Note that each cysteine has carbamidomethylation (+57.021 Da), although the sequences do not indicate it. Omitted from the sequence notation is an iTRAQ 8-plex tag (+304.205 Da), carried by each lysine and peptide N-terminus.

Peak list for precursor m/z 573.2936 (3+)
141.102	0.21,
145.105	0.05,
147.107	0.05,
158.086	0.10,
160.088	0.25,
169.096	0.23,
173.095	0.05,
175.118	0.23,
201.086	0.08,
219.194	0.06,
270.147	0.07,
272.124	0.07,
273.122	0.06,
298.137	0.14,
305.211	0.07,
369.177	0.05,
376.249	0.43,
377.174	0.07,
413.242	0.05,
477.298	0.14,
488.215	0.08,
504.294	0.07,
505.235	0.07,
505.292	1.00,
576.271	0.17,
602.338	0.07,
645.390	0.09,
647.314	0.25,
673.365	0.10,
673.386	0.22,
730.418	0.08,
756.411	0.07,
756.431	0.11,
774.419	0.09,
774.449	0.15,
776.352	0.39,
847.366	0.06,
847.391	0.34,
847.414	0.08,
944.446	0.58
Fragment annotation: 175.118 (y1 +R), 377.174 (y3 +SD), 505.235 (y4 +Q), 576.271 (y5 +A), 647.314 (y6 +A), 776.352 (y7 +E), 847.391 (y8 +A), 944.446 (y9 +P), 376.249 (b1 +A), 505.292 (b2 +E), 602.338 (b3 +P), 673.386 (b4 +A), 774.419 (b5 +T), 273.122 (y2-NH3), 488.215 (y4-NH3), 756.411 (b5-H2O), 477.298 (a2), 141.102 (internal PA-CO), 169.096 (internal PA), 201.086 (internal AE), 272.124 (internal AEA), 298.137 (internal EPA), 369.177 (internal PAEA), 305.211 (tag ion)
Top hit: AEPATPAEAAQSDR (prob. 99%)
PTMs: only the fixed ones | Chemical formula: C64[13C]7H116N21[15N]O27 | Calculated mass: 1716.8585 Da | Matched intensity: 78% | Cleavages seen: 12 of 13 | Species: Mus musculus | Measured neutral mass: 1716.859 Da | Order not fixed by the main ion series: S12-D13

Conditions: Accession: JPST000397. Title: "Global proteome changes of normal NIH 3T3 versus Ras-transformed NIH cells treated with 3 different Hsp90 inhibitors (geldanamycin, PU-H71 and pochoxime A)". Species sampled: Mus musculus. Sample details: material: cultured fibroblast cells; time: 24 h treatment; medium: DMEM with 10% fetal bovine serum; mixed in run: normal NIH-3T3 and Ras-transformed NIH-3T3 cells treated with vehicle (DMSO), geldanamycin, PU-H71 or pochoxime A. Digestion: trypsin. Spectra from TripleTOF 5600.